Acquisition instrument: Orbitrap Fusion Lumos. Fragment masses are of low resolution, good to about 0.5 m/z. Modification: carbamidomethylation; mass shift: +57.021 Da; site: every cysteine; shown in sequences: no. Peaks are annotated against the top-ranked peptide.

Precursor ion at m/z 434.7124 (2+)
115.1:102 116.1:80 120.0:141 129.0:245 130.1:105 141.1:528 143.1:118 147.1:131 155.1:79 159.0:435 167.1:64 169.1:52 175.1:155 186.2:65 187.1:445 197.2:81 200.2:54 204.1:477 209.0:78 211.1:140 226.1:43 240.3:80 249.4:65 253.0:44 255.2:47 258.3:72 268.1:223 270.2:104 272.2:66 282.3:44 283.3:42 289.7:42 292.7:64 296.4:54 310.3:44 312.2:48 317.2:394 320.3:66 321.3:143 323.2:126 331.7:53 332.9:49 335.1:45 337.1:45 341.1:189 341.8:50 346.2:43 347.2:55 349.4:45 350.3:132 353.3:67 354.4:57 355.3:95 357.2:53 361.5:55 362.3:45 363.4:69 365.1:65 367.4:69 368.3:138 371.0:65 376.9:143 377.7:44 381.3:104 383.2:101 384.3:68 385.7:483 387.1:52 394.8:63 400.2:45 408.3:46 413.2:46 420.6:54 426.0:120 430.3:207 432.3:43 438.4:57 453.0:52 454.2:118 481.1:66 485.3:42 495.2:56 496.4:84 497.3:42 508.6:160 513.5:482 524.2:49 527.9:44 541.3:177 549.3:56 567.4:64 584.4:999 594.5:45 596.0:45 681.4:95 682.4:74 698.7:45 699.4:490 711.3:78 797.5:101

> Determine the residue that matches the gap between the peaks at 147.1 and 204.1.
Gap of 57.0 observed, consistent with residue mass 57.0 for glycine (G).

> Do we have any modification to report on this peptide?
Yes. Modification list: phosphorylation on T4.

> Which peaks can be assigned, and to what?
147.1 → y1 +K
204.1 → y2 +G
317.2 → y3 +I
430.3 → y4 +L
797.5 → y7 +DAT(ph)
187.1 → b2 +AD
129.0 → y1-18
413.2 → y4-17
513.5 → y5-98
584.4 → y6-98
699.4 → y7-98
350.3 → y7-98^2
169.1 → b2-18
341.1 → b4-98
454.2 → b5-98
567.4 → b6-98
159.0 → a2
385.7 → precursor-98^2
426.0 → precursor-18^2

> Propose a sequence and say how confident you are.
ADAT(ph)LIGK (prob. 99%)

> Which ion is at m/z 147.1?
m/z 147.1 is identified as y1, representing the last residue (K), charge 1+.